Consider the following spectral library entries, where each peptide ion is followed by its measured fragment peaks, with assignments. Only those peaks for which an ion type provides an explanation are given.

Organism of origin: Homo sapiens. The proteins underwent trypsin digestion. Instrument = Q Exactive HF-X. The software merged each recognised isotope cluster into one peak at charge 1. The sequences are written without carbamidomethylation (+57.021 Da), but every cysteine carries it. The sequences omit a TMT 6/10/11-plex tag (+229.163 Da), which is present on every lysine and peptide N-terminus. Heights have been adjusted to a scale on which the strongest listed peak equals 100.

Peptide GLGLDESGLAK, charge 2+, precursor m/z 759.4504
<pre>
(1517.896,100) <prec+>;
(230.170,43) <intact tag>;
(376.276,18) <y1+>;
(685.408,17) <b5+>;
(833.493,9) <y6+>;
(447.313,9) <y2+>;
(287.191,8) <b1+>;
(1071.589,7) <b9+>;
(400.275,6) <b2+>;
(704.451,6) <y5+>;
(958.505,6) <b8+>;
(457.297,5) <b3+>;
(948.520,5) <y7+>;
(1118.626,5) <y9+>;
(372.281,5) <a2+>;
(814.451,4) <b6+>;
(1142.625,4) <b10+>;
(617.418,4) <y4+>;
(570.381,3) <b4+>;
(542.387,3) <y3-H2O+>;
(901.479,3) <b7+>;
(1043.594,3) <y8-H2O+>;
(259.197,2) <a1+>;
(560.398,2) <y3+>;
(786.455,1) <a6+>;
(1231.714,1) <y10+>
</pre>
Confidence: 99%